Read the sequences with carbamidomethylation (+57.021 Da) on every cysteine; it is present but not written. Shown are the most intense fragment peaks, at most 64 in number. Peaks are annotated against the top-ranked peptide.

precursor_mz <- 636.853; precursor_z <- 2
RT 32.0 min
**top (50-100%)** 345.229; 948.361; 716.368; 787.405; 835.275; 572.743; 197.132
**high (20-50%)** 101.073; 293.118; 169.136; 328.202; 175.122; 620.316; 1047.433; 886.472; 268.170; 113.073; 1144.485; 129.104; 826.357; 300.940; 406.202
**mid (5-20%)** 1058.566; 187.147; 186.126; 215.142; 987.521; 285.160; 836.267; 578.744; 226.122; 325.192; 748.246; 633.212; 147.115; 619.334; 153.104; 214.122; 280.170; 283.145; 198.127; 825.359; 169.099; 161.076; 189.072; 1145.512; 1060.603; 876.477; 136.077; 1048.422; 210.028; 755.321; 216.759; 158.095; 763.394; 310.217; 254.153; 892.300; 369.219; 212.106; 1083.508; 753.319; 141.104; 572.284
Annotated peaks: 147.12: y1; 716.37: y7; 787.41: y8; 886.47: y9; 987.52: y10; 1058.57: y11; 215.14: b2; 129.10: y1-18; 197.13: b2-18; 268.17: b3-18; 369.22: b4-18; 187.15: a2; 283.15: internal PAN
Match: LTATVAPANATDK 99%
PTMs: none
Formula: C54H93N15O20
Theoretical neutral mass: 1271.6721 Da
Share of listed intensity explained: 25%
Bond coverage: 6 of 12
Measured neutral mass: 1271.691 Da

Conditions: Experimental condition: material: bacterial cells; medium: meat simulation medium; time: exponential growth phase. Digest: trypsin. The measurements used Q Exactive HF-X as the mass spectrometer and HCD for fragmentation.